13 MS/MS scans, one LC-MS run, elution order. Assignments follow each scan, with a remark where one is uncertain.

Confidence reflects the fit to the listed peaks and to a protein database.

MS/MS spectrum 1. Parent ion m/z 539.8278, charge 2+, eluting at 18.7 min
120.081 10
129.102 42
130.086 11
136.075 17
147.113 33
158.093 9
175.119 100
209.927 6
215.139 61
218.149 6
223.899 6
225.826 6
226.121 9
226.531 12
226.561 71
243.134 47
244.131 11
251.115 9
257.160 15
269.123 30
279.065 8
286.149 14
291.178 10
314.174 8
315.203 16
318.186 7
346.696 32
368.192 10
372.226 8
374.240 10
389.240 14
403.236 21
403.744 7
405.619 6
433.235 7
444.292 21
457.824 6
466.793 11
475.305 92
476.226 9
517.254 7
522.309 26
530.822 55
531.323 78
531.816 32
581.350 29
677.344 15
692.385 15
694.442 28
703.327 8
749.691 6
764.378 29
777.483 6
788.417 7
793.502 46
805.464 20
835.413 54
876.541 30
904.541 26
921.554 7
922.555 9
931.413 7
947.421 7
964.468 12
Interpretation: ERVIHGIVR
ID confidence: 99%
Formula: C47H83N17O12
Bonds covered: 8 of 8
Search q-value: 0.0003
Precursor neutral mass: 1077.641 Da
Residues whose order the peaks leave open: none
Explained peaks:
175.12 → y_1
444.29 → y_4
581.35 → y_5
291.18 → y_5(2+)
694.44 → y_6
793.50 → y_7
475.31 → y_8(2+)
286.15 → b_2
318.19 → b_5(2+)
692.39 → b_6
346.70 → b_6(2+)
805.46 → b_7
403.24 → b_7(2+)
904.54 → b_8
158.09 → y_1-NH3
257.16 → y_2-NH3
466.79 → y_8-NH3(2+)
269.12 → b_2-NH3
368.19 → b_3-NH3
876.54 → a_8
530.82 → p-H2O(2+)
Likely co-fragmented peptide: LEASSSENIK [z=2] - y_1 147.11, b_2 243.13, y_3 374.24, y_6 677.34, y_7 764.38, y_8 835.41

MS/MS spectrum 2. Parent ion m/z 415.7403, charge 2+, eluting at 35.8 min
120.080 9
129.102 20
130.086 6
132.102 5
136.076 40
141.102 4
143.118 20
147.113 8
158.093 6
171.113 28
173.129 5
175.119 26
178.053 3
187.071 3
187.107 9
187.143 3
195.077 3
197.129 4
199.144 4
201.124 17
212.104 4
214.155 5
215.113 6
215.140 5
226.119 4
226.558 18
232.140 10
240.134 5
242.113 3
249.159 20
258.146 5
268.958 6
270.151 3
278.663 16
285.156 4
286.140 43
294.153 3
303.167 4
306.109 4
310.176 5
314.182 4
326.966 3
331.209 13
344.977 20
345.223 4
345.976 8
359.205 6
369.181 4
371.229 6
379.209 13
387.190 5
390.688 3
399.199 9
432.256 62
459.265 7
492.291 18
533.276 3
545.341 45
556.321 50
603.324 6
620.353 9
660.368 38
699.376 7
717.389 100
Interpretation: LGDITVGR
ID confidence: 99%
Formula: C35H63N11O12
Bonds covered: 7 of 7
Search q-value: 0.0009
Precursor neutral mass: 829.466 Da
Residues whose order the peaks leave open: none
Explained peaks:
175.12 → y_1
232.14 → y_2
331.21 → y_3
432.26 → y_4
545.34 → y_5
660.37 → y_6
717.39 → y_7
171.11 → b_2
286.14 → b_3
158.09 → y_1-NH3
215.11 → y_2-NH3
314.18 → y_3-NH3
699.38 → y_7-H2O
143.12 → a_2
258.15 → a_3
173.13 → TV-CO internal
187.14 → IT-CO internal
197.13 → IT-H2O internal
201.12 → TV internal
215.14 → IT internal
371.23 → ITVG internal
387.19 → GDIT internal

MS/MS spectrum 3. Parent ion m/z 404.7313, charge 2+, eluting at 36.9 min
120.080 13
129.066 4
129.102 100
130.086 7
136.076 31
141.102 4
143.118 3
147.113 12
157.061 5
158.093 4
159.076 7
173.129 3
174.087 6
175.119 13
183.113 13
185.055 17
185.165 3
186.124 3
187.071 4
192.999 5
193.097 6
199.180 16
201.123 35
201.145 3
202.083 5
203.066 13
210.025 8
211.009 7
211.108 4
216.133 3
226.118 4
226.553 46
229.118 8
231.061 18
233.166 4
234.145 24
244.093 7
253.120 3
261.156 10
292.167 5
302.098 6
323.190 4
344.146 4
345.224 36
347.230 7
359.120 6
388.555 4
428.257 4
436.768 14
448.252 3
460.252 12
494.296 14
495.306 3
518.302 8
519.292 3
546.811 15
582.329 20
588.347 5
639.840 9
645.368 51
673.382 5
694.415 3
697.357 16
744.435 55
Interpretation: NSIFISK
ID confidence: 90%
Formula: C37H61N9O11
Bonds covered: 6 of 6
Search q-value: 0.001
Precursor neutral mass: 807.448 Da
Residues whose order the peaks leave open: none
Explained peaks:
147.11 → y_1
234.15 → y_2
347.23 → y_3
494.30 → y_4
694.42 → y_6
202.08 → b_2
129.10 → y_1-H2O
130.09 → y_1-NH3
216.13 → y_2-H2O
185.06 → b_2-NH3
174.09 → a_2
120.08 → immonium F

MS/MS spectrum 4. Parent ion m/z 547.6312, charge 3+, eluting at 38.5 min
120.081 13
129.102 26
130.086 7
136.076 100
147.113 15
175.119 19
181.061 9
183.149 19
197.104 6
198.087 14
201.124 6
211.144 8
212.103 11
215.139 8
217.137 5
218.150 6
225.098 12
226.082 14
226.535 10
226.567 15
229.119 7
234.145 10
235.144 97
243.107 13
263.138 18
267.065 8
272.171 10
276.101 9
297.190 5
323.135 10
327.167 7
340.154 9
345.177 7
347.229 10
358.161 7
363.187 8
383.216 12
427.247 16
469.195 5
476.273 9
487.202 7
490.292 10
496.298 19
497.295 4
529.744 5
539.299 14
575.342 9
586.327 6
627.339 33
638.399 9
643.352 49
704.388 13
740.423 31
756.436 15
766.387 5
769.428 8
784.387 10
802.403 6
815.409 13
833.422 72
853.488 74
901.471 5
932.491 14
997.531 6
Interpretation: ELSKENTVIMIAHR
ID confidence: 99%
Formula: C70H121N21O22S
Bonds covered: 7 of 13
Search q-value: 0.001
Precursor neutral mass: 1639.872 Da
Residues whose order the peaks leave open: L2-T7, A12-H13
Explained peaks:
175.12 → y_1
383.22 → y_3
496.30 → y_4
627.34 → y_5
740.42 → y_6
756.44 → y_13(2+)
802.40 → b_7
901.47 → b_8
784.39 → b_7-H2O
997.53 → b_9-NH3
215.14 → a_2

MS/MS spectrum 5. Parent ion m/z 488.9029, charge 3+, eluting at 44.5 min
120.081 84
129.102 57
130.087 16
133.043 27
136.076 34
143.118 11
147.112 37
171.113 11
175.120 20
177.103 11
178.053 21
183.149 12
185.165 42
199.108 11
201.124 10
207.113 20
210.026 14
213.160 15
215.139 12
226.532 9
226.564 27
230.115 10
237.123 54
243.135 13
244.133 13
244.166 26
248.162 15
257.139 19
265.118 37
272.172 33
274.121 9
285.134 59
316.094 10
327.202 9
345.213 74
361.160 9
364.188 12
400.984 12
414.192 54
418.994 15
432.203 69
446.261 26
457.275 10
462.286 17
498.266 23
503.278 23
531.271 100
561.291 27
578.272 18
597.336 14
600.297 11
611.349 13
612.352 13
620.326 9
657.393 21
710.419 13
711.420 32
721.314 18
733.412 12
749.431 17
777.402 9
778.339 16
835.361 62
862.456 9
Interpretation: HFFVVGGC[+57.0215]DTPTK
ID confidence: 99%
Formula: C66H97N17O19S
Bonds covered: 11 of 12
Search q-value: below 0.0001
Precursor neutral mass: 1463.687 Da
Residues whose order the peaks leave open: H1-F2
Explained peaks:
147.11 → y_1
248.16 → y_2
345.21 → y_3
446.26 → y_4
561.29 → y_5
721.31 → y_6
361.16 → y_6(2+)
778.34 → y_7
835.36 → y_8
285.13 → b_2
432.20 → b_3
531.27 → b_4
129.10 → y_1-H2O
130.09 → y_1-NH3
327.20 → y_3-H2O
414.19 → b_3-H2O
257.14 → a_2
503.28 → a_4
171.11 → TP-CO internal
199.11 → TP internal
120.08 → immonium F
133.04 → immonium C(cam)

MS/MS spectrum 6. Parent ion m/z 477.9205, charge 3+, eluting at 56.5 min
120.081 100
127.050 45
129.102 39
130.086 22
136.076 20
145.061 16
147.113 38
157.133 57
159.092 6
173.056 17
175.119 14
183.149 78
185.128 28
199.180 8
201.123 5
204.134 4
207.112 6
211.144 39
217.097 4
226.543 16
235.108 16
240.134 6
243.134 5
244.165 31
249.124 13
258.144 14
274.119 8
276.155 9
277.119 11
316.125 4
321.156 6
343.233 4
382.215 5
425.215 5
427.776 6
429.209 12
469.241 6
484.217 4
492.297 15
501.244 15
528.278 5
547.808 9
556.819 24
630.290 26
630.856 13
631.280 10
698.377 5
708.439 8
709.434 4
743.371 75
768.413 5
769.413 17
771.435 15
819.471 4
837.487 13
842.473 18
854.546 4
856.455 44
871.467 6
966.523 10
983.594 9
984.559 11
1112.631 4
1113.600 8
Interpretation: GDFEEVRPLLEK
ID confidence: 99%
Formula: C64H102N16O21
Bonds covered: 6 of 11
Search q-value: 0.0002
Precursor neutral mass: 1430.740 Da
Residues whose order the peaks leave open: G1-D2, V6-L10
Explained peaks:
147.11 → y_1
276.16 → y_2
854.55 → y_7
427.78 → y_7(2+)
983.59 → y_8
492.30 → y_8(2+)
1112.63 → y_9
556.82 → y_9(2+)
173.06 → b_2
129.10 → y_1-H2O
130.09 → y_1-NH3
258.14 → y_2-H2O
145.06 → a_2
120.08 → immonium F

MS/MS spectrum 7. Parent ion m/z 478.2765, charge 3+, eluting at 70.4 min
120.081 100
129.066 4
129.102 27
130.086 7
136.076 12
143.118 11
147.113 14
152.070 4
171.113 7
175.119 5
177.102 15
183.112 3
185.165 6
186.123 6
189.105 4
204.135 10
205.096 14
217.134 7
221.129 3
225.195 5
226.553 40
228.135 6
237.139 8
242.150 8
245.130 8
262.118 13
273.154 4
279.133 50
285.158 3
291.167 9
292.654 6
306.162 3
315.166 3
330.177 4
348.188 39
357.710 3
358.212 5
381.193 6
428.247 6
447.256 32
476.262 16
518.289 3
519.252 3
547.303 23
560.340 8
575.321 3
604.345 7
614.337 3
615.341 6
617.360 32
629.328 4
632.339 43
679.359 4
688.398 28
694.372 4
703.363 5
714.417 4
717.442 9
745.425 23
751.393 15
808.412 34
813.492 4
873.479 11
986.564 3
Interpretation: KGEIFGIAGLVGSGK
ID confidence: 99%
Formula: C65H109N17O19
Bonds covered: 13 of 14
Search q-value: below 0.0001
Precursor neutral mass: 1431.808 Da
Residues whose order the peaks leave open: K1-G2
Explained peaks:
147.11 → y_1
204.14 → y_2
291.17 → y_3
348.19 → y_4
447.26 → y_5
560.34 → y_6
617.36 → y_7
688.40 → y_8
186.12 → b_2
315.17 → b_3
428.25 → b_4
575.32 → b_5
632.34 → b_6
745.43 → b_7
873.48 → b_9
986.56 → b_10
615.34 → b_13(2+)
129.10 → y_1-H2O
130.09 → y_1-NH3
273.15 → y_3-H2O
330.18 → y_4-H2O
604.35 → a_6
129.07 → AG internal
143.12 → GI-CO internal
171.11 → GI internal
177.10 → FG-CO internal
205.10 → FG internal
242.15 → GIA internal
120.08 → immonium F

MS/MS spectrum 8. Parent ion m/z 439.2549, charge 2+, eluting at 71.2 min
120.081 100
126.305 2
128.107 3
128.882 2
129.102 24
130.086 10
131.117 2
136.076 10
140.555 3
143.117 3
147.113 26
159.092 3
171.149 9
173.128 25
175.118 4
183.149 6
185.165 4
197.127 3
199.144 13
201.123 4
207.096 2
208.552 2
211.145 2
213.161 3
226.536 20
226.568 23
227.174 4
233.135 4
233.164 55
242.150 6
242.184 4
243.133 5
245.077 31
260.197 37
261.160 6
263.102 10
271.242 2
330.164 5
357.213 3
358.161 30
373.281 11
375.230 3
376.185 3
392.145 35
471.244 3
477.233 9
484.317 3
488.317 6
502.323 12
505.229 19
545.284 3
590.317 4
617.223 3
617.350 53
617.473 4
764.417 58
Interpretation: LFDEILK
ID confidence: 40%
Also possible: IFDEIIK - 40%; LFDELLK - 15%
I/L variants: identical fragment masses.
Precursor neutral mass: 876.495 Da
Explained peaks (first sequence):
147.11 → y_1
260.20 → y_2
373.28 → y_3
502.32 → y_4
617.35 → y_5
764.42 → y_6
261.16 → b_2
376.19 → b_3
505.23 → b_4
129.10 → y_1-H2O
130.09 → y_1-NH3
242.18 → y_2-H2O
484.32 → y_4-H2O
233.16 → a_2
477.23 → a_4
227.17 → IL internal
243.13 → EI internal
245.08 → DE internal
263.10 → FD internal
358.16 → DEI internal
392.15 → FDE internal
471.24 → DEIL internal
120.08 → immonium F

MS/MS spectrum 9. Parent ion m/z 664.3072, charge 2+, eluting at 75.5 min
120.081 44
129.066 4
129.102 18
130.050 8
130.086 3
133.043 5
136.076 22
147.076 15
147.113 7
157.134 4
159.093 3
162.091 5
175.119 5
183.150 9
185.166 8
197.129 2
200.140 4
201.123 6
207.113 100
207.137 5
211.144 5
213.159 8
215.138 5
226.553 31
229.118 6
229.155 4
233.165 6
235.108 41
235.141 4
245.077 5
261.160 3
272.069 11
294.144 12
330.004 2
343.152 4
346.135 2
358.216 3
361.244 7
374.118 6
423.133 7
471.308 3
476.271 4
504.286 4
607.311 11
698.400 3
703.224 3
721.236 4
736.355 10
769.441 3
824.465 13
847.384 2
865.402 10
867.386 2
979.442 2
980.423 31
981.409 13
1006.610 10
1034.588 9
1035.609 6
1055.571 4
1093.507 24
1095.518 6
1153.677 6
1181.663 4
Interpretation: SFLDEEMDTIK
ID confidence: 99%
Formula: C57H90N12O22S
Bonds covered: 8 of 10
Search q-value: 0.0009
Precursor neutral mass: 1326.600 Da
Residues whose order the peaks leave open: S1-F2, T9-I10
Explained peaks:
147.11 → y_1
361.24 → y_3
476.27 → y_4
607.31 → y_5
736.36 → y_6
865.40 → y_7
980.42 → y_8
1093.51 → y_9
235.11 → b_2
129.10 → y_1-H2O
130.09 → y_1-NH3
847.38 → y_7-H2O
207.11 → a_2
197.13 → TI-H2O internal
201.12 → LD-CO internal
215.14 → TI internal
229.12 → LD internal
233.17 → FL-CO internal
245.08 → DE internal
261.16 → FL internal
374.12 → DEE internal
120.08 → immonium F

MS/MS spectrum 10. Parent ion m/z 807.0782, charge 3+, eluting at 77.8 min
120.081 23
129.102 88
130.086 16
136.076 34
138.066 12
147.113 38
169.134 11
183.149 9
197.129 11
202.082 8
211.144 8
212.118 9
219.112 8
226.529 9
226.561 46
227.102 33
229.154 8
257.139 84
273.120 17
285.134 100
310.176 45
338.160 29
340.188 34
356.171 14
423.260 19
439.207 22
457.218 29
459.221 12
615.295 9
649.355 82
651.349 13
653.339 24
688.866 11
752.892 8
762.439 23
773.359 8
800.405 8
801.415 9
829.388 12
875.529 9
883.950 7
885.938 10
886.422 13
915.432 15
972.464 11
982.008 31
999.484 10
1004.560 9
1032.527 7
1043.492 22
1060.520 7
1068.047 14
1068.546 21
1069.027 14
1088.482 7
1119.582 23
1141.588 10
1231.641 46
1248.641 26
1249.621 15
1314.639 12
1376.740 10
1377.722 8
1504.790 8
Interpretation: HFATPVFDGAKEDEILPELYK
ID confidence: 99%
Formula: C113H167N25O34
Bonds covered: 18 of 20
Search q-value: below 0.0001
Precursor neutral mass: 2418.213 Da
Residues whose order the peaks leave open: P5-V6, P17-E18
Explained peaks:
147.11 → y_1
310.18 → y_2
423.26 → y_3
649.36 → y_5
762.44 → y_6
875.53 → y_7
1004.56 → y_8
1119.58 → y_9
1248.64 → y_10
1376.74 → y_11
688.87 → y_11(2+)
1504.79 → y_13
752.89 → y_13(2+)
883.95 → y_15(2+)
982.01 → y_17(2+)
1032.53 → y_18(2+)
1068.05 → y_19(2+)
1141.59 → y_20(2+)
285.13 → b_2
356.17 → b_3
457.22 → b_4
653.34 → b_6
800.41 → b_7
915.43 → b_8
972.46 → b_9
1043.49 → b_10
829.39 → b_15(2+)
885.94 → b_16(2+)
129.10 → y_1-H2O
130.09 → y_1-NH3
338.16 → b_3-H2O
439.21 → b_4-H2O
257.14 → a_2
169.13 → PV-CO internal
183.15 → LP-CO internal
197.13 → PV internal
211.14 → LP internal
219.11 → FA internal
227.10 → PE internal
340.19 → LPE internal
459.22 → PVFD internal
120.08 → immonium F
136.08 → immonium Y
1068.55 → y_19(2+) M+1

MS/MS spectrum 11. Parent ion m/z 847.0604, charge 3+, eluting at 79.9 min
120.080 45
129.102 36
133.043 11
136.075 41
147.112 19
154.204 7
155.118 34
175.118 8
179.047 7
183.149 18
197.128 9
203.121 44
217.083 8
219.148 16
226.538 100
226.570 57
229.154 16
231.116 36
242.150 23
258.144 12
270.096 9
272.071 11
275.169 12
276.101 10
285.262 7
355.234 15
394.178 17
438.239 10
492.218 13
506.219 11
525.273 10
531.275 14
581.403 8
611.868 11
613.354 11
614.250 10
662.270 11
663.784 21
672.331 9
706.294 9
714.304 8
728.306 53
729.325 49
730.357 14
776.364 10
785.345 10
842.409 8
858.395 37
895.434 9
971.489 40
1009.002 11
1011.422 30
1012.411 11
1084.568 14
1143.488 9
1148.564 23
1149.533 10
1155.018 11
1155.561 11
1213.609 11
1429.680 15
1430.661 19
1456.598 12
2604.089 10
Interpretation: VMYMHPDHVTDEILEGFSYQK
ID confidence: 99%
Formula: C114H167N27O35S2
Bonds covered: 14 of 20
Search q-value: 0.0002
Precursor neutral mass: 2538.159 Da
Residues whose order the peaks leave open: V1-M2, M4-H5, P6-H8, T10-D11, E15-G16
Explained peaks:
147.11 → y_1
275.17 → y_2
438.24 → y_3
525.27 → y_4
672.33 → y_5
858.40 → y_7
971.49 → y_8
1084.57 → y_9
1213.61 → y_10
1429.68 → y_12
1155.02 → y_19(2+)
231.12 → b_2
394.18 → b_3
662.27 → b_5
1011.42 → b_8
506.22 → b_8(2+)
663.78 → b_11(2+)
728.31 → b_12(2+)
129.10 → y_1-H2O
258.14 → y_2-NH3
203.12 → a_2
217.08 → TD internal
120.08 → immonium F
136.08 → immonium Y

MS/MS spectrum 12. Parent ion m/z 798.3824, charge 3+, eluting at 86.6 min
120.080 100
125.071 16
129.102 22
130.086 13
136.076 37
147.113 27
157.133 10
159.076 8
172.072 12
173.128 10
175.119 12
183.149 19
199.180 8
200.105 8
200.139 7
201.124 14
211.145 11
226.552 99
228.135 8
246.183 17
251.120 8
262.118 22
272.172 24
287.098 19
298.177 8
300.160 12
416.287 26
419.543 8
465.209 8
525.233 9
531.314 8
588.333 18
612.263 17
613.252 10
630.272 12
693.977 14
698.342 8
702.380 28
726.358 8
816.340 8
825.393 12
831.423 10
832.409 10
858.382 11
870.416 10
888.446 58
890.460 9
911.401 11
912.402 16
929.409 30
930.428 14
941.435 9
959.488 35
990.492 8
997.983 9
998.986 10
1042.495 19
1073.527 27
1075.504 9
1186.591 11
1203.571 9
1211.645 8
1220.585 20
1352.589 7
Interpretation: ISEGENIDAIMFNAGENGDGIVK
ID confidence: 99%
Formula: C101H161N27O38S
Bonds covered: 16 of 22
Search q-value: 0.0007
Precursor neutral mass: 2392.125 Da
Residues whose order the peaks leave open: I1-S2, E3-N6, I7-D8, G20-I21
Explained peaks:
147.11 → y_1
246.18 → y_2
416.29 → y_4
531.31 → y_5
588.33 → y_6
702.38 → y_7
831.42 → y_8
888.45 → y_9
959.49 → y_10
1073.53 → y_11
1220.59 → y_12
201.12 → b_2
630.27 → b_6
858.38 → b_8
929.41 → b_9
1042.50 → b_10
129.10 → y_1-H2O
130.09 → y_1-NH3
870.42 → y_9-H2O
1203.57 → y_12-NH3
612.26 → b_6-H2O
613.25 → b_6-NH3
911.40 → b_9-H2O
912.40 → b_9-NH3
173.13 → a_2
172.07 → NG internal
200.14 → NI-CO internal
228.14 → NI internal
262.12 → FN internal
287.10 → NGD internal
120.08 → immonium F

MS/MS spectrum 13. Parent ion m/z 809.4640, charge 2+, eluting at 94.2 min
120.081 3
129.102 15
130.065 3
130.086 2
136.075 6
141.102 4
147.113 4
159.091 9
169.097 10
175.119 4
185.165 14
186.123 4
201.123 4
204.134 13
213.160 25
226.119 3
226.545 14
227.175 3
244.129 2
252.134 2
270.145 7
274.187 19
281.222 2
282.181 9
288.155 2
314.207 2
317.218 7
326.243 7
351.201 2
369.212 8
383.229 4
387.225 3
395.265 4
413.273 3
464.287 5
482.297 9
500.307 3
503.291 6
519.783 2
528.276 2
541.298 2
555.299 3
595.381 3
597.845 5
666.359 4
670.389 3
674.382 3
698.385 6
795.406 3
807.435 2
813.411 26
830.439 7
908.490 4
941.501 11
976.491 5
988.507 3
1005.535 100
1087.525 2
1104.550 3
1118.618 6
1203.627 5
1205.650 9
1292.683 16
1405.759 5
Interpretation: VLLSSIPSFAITDVR
ID confidence: 99%
Formula: C74H124N18O22
Bonds covered: 9 of 14
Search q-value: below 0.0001
Precursor neutral mass: 1616.913 Da
Residues whose order the peaks leave open: V1-L2, S8-F9, A10-D13
Explained peaks:
175.12 → y_1
274.19 → y_2
674.38 → y_6
908.49 → y_8
1005.54 → y_9
1118.62 → y_10
1205.65 → y_11
1292.68 → y_12
1405.76 → y_13
213.16 → b_2
326.24 → b_3
413.27 → b_4
500.31 → b_5
988.51 → y_9-NH3
395.27 → b_4-H2O
482.30 → b_5-H2O
595.38 → b_6-H2O
185.17 → a_2
201.12 → LS internal
227.18 → LL internal
270.15 → LSS-H2O internal
288.16 → LSS internal
314.21 → LLS internal
120.08 → immonium F

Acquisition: Sample species: Fervidobacterium pennivorans DSM 9078. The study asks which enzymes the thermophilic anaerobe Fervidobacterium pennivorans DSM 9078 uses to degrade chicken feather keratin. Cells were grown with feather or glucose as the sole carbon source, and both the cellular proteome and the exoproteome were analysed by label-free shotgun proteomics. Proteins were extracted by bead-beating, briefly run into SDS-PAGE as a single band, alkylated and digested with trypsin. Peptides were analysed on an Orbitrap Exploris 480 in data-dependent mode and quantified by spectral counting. The sample: strain: DSM 9078; genome: CP003260. Protease used: trypsin. What were the spectra measured on? Orbitrap Exploris 480.